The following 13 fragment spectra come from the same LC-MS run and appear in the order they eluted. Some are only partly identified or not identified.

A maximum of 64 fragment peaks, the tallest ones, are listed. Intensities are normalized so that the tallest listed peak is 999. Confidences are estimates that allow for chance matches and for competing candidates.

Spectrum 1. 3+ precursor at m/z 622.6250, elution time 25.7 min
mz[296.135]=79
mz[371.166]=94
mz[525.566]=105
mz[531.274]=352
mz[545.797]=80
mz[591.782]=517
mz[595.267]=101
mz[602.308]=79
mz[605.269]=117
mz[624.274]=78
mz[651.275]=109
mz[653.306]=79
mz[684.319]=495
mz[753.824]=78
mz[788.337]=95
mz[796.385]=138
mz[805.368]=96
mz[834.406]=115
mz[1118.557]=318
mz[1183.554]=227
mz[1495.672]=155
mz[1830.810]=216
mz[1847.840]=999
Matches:
- QQNQGQPAM(+15.99)AGHAPMQR (very likely, 90%)
Mods: oxidation on M9
Precursor error: +5.9 ppm
Intensity explained: 49%
Bond coverage: 6 of 16
Fragment assignments:
b3 371.166
y4 531.274
y11(2+) 591.782
y5 602.308
b12-17(2+) 624.274
b6 684.319
y7 796.385
y15(2+) 805.368
y11-64 1118.557
y14 1495.672

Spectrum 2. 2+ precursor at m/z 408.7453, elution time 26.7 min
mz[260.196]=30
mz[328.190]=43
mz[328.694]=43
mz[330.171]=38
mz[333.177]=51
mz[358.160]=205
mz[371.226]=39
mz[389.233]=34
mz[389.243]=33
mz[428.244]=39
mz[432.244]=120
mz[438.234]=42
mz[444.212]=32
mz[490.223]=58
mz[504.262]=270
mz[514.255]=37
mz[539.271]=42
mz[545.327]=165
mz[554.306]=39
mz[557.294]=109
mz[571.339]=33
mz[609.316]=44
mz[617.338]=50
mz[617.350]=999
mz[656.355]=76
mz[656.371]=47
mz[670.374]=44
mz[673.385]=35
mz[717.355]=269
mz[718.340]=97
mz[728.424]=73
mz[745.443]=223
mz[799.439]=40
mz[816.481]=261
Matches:
- AKIDEIK (very likely, 95%)
Mods: none
Precursor error: +1.0 ppm
Intensity explained: 62%
Bond coverage: 6 of 6
Fragment assignments:
y2 260.196
int. IDE 358.160
y3-18 371.226
y3 389.243
b4 428.244
y4 504.262
b5 557.294
y5 617.350
b6 670.374
y6-17 728.424
y6 745.443
precursor 816.481
Likely interfering peptide: GSQLVDAK/2 at m/z 409.23, with y3 333.177, y4 432.244, y5 545.327, y6 673.385

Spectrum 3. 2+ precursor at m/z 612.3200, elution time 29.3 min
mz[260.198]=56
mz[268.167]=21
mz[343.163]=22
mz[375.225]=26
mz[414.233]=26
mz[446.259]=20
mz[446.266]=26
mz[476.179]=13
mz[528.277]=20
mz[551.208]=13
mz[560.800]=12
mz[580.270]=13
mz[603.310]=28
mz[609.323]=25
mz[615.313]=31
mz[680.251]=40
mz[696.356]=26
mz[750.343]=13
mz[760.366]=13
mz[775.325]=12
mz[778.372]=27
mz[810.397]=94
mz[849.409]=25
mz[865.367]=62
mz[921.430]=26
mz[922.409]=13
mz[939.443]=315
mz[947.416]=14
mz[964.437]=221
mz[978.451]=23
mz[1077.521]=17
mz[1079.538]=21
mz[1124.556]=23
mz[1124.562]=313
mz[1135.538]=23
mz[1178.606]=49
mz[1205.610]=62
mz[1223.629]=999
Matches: not identified

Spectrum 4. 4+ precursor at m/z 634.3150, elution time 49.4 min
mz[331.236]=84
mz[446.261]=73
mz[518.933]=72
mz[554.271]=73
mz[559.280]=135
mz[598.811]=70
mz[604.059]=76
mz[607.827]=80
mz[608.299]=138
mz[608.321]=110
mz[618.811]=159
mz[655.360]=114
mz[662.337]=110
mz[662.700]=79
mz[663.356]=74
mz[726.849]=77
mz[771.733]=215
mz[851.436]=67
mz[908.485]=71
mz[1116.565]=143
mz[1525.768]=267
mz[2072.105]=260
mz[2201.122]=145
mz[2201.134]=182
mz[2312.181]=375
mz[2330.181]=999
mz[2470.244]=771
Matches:
- GM(+15.99)EESGLIDKDKVPGAQTSEDLAK (very likely, 90%)
Mods: oxidation on M2
Precursor error: +3.6 ppm
Intensity explained: 49%
Bond coverage: 9 of 23
Fragment assignments:
y3 331.236
y4 446.261
y12(2+) 608.321
y6 662.337
y13-18(2+) 663.356
y16(2+) 851.436
y11 1116.565
y20 2072.105
y21 2201.134
y22-18 2312.181
y22 2330.181

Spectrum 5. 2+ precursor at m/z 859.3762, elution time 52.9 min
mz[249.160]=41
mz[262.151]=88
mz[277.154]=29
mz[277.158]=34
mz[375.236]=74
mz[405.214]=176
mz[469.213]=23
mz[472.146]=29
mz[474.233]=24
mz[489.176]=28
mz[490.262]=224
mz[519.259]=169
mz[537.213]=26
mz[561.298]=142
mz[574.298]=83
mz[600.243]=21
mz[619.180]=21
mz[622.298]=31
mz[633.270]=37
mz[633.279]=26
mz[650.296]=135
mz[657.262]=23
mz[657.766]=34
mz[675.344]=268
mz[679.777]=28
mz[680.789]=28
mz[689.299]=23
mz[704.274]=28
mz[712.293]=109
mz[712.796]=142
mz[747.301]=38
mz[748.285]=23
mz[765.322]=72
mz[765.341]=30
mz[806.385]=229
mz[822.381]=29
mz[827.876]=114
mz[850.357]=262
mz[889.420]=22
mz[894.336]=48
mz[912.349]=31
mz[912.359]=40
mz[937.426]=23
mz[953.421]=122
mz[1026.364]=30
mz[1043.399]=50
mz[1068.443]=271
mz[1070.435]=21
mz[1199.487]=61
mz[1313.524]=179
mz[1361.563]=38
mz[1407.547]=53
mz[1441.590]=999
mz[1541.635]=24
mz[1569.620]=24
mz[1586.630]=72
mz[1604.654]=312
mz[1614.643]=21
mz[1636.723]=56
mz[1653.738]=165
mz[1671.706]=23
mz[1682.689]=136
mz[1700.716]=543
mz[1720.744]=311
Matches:
- LYQNMDM(+15.99)MNADISR (near certain, 98%)
Mods: oxidation on M7
Precursor error: +6.3 ppm
Intensity explained: 70%
Bond coverage: 12 of 13
Fragment assignments:
a2 249.160
y2 262.151
b2 277.154
y3 375.236
b3 405.214
int. QNMD 489.176
y4 490.262
b4 519.259
int. YQNM 537.213
y5 561.298
y10(2+) 600.243
a5 622.298
b5-17 633.270
b5 650.296
y11(2+) 657.262
y11(2+) isotope 657.766
y6 675.344
y12-18(2+) 712.293
y12-18(2+) isotope 712.796
b6-18 747.301
b6-17 748.285
b6 765.322
y7 806.385
precursor-18(2+) 850.357
y8-64 889.420
b7-18 894.336
b7 912.359
y8 953.421
b8-17 1026.364
b8 1043.399
y9 1068.443
y10 1199.487
y11 1313.524
y12 1441.590
y13-18 1586.630
y13 1604.654

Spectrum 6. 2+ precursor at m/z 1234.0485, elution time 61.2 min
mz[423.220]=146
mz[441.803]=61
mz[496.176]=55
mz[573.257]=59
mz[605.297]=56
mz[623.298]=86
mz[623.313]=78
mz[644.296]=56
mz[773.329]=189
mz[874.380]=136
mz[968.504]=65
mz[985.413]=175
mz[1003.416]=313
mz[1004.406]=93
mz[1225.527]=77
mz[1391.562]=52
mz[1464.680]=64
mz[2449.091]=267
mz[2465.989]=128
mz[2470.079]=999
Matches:
- LTDDQAETEPGM(+15.99)SPENLAEFEK (very likely, 90%)
Mods: oxidation on M12
Precursor error: +3.2 ppm
Intensity explained: 45%
Bond coverage: 8 of 21
Fragment assignments:
y3 423.220
b5 573.257
y5-18 605.297
y5 623.298
b6 644.296
b7 773.329
b8 874.380
b9-18 985.413
b9 1003.416
precursor-17(2+) 1225.527
b13 1391.562
y13 1464.680

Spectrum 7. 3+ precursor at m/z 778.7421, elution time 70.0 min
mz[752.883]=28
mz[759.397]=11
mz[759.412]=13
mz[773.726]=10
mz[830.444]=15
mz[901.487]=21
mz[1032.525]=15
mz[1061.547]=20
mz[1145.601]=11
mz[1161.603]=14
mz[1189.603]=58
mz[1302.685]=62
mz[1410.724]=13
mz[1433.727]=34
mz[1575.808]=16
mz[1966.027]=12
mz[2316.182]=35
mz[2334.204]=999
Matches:
- RPDILEAEHQLMAANASIGAAR (very likely, 90%)
Mods: none
Precursor error: +5.8 ppm
Intensity explained: 96%
Bond coverage: 8 of 21
Fragment assignments:
b13(2+) 752.883
y8 759.412
y9 830.444
y10 901.487
y11 1032.525
b9 1061.547
y12 1145.601
a10 1161.603
b10 1189.603
b11 1302.685
y14 1410.724
b12 1433.727
b14 1575.808
y19 1966.027
precursor 2334.204

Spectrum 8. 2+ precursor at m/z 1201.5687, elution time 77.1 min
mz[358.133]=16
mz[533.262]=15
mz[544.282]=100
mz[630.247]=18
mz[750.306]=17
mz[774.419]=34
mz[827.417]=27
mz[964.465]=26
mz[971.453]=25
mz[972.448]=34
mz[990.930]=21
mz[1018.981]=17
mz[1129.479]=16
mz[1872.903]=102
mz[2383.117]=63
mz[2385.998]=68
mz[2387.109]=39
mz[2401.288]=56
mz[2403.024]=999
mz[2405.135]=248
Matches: no confident match

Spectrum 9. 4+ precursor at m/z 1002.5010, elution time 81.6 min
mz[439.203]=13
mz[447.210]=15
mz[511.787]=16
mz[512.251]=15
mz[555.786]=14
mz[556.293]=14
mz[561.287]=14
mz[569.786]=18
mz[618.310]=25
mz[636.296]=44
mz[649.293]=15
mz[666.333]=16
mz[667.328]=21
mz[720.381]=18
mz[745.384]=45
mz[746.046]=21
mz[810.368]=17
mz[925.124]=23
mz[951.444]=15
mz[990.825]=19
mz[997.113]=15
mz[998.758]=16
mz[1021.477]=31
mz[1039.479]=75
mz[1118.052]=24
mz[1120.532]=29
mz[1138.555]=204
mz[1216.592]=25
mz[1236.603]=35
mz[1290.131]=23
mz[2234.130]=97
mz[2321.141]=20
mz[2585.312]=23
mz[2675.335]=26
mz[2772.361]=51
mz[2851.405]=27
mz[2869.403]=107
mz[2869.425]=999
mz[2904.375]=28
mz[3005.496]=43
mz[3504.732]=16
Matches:
- QNFIYSGTQVPPPADASPGGNFYGGGNAEILNLDEIRK (toss-up, 60%)
Fragment assignments:
b5-17 649.293
b5 666.333
y21(3+) 745.384
b7 810.368
b9-18 1021.477
b9 1039.479
b10-18 1120.532
b10 1138.555
y21 2234.130
y22 2321.141
y26 2675.335
y27 2772.361
y28-18 2851.405
y28 2869.403
y34 3504.732

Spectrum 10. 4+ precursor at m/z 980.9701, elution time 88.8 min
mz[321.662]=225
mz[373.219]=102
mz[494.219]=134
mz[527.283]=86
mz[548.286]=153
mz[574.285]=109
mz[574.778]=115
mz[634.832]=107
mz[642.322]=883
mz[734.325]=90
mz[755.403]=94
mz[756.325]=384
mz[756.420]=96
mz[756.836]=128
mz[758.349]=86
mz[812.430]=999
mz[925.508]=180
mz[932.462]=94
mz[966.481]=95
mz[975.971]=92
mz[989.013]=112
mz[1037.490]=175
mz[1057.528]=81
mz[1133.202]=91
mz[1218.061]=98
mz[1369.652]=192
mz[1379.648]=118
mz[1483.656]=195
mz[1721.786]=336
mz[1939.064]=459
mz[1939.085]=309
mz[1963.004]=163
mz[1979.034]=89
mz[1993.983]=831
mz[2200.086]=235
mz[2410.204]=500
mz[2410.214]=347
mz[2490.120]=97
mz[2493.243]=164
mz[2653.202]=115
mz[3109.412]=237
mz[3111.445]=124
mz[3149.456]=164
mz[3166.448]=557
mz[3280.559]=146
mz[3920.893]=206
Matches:
- KIDENGYMTIEGC(+57.02)PISSYGVFQYSAGQLGLPGDPTR (very likely, 90%)
Mods: carbamidomethylation on C13
Precursor error: +3.0 ppm
Intensity explained: 55%
Bond coverage: 10 of 35
Fragment assignments:
y6(2+) 321.662
y3 373.219
y10(2+) 527.283
b10-18(2+) 574.285
b10-17(2+) 574.778
y13(2+) 634.832
y6 642.322
y7 755.403
b13(2+) 756.325
y8 812.430
y9 925.508
y26-18(2+) 1369.652
b15 1721.786
y21 2200.086
y23 2410.204
b22 2490.120
b23 2653.202
b28 3109.412
b29-17 3149.456
b29 3166.448

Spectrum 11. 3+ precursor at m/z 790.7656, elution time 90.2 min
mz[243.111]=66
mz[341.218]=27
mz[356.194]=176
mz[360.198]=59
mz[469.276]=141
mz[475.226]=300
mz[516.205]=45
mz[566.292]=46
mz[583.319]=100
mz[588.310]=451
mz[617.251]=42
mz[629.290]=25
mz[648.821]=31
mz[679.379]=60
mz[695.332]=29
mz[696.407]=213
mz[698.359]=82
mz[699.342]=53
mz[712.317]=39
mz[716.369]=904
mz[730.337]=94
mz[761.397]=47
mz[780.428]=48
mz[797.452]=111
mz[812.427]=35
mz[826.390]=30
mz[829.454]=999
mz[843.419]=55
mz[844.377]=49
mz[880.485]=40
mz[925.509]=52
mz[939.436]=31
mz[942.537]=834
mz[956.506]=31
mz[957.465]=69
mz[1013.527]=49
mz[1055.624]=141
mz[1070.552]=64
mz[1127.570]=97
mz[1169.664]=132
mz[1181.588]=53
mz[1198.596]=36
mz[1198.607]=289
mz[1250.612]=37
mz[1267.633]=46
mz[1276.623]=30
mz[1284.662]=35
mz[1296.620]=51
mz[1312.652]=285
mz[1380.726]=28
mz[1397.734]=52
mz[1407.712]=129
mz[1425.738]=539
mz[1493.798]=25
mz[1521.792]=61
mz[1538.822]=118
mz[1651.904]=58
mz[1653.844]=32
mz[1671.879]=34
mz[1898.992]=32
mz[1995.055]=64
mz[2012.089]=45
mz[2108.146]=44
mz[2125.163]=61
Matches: unidentified
Some peaks fit a peptide that may have been co-isolated: NQILNLTTDNANILLQIDNAR/3 at m/z 789.76, with b2 243.111, b3 356.194, y3 360.198, b4 469.276, y4 475.226, b5 583.319, y5 588.310, b6 696.407, y6 716.369, b7 797.452, y7 829.454, y8 942.537, b9 1013.527, y9 1055.624, b10 1127.570, y10 1169.664, b11 1198.607, b12 1312.652, b13 1425.738, b14 1538.822, b15 1651.904, y17 1898.992, y18 2012.089, y19 2125.163

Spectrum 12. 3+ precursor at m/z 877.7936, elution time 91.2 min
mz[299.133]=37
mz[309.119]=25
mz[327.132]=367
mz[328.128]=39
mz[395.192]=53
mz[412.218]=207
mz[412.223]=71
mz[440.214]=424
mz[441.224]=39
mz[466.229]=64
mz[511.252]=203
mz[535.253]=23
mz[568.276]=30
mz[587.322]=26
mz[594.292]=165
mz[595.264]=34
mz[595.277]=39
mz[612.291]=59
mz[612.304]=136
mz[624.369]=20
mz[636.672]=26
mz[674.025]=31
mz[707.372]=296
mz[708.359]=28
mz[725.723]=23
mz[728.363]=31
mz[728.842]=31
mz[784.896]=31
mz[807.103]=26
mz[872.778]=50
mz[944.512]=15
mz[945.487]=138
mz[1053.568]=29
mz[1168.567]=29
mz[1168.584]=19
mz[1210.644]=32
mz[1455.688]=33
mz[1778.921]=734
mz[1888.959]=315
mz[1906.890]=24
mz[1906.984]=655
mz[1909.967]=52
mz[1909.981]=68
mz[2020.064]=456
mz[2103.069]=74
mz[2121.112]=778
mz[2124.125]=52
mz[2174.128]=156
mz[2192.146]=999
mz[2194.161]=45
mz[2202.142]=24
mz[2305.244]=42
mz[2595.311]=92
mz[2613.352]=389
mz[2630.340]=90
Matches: none found

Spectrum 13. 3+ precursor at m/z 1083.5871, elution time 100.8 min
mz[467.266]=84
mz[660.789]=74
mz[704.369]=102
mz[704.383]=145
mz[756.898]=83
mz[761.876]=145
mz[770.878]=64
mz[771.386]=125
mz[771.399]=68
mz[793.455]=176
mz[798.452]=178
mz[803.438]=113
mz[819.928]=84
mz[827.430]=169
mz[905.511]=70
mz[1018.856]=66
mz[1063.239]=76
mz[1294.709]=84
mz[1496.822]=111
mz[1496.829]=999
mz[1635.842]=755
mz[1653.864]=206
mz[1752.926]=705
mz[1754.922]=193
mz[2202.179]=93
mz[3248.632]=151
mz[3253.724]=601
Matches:
- VTYGVAAGSANAYTLTLVPQLQGGLVDGMILR (toss-up, 60%)
Fragment assignments:
y6 704.369
y15(2+) 798.452
y7 803.438
y17(2+) 905.511
y14 1496.822
b17-18 1635.842
b17 1653.864
b18 1752.926
b22-17 2202.179

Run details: Septimatrevirus and Pbunavirus phages were isolated and characterized for host range against carbapenem-resistant Pseudomonas aeruginosa, cytotoxicity and cocktail stability. Proteomics was used to characterize a purified phage preparation (virion proteins); a single run is deposited. Proteins extracted in SDT buffer at 95°C, FASP digestion with trypsin, peptides extracted with formic acid/acetonitrile into PEG-preloaded vials; nanoLC (RSLC, 2-column, 108 min) DDA on timsTOF HT. The proteins were cleaved with trypsin. Tandem mass spectra were obtained on timsTOF HT.